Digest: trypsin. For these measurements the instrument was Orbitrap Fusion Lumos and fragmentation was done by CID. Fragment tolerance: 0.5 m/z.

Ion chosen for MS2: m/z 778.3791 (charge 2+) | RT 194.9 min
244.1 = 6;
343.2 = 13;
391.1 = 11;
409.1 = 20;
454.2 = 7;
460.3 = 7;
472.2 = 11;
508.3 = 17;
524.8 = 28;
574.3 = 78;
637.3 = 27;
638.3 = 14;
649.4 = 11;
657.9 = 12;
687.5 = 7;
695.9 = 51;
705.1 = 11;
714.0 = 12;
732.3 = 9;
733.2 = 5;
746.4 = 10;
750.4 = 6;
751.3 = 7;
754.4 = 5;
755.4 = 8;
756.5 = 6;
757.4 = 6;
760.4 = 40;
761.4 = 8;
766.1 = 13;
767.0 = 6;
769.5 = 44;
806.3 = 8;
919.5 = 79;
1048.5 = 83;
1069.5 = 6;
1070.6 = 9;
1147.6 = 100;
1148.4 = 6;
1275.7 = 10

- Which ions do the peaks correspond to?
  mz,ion
343.2,b1+
391.1,y3-H2O+
409.1,y3+
508.3,y4+
637.3,y5+
638.3,y5+ M+1
732.3,y6-H2O+
733.2,y6-H2O+ M+1
750.4,y6+
769.5,precursor-H2O++
806.3,b5+
919.5,b6+
1048.5,b7+
1147.6,b8+
1148.4,b8+ M+1
1275.7,b9+

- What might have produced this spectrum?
  (+229.16)-ITSC(+57.02)DIEVQDF (confidence 99%)

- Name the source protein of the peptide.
  Cytochrome P450 2D10 (Cyp2d10, P12939), residues 380 to 390 (shared; other genes: 2).

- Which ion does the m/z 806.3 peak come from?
  m/z: 806.3 | Ion: b5+ | Description: the first 5 residues (ITSCD), charge 1+

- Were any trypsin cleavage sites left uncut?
  No.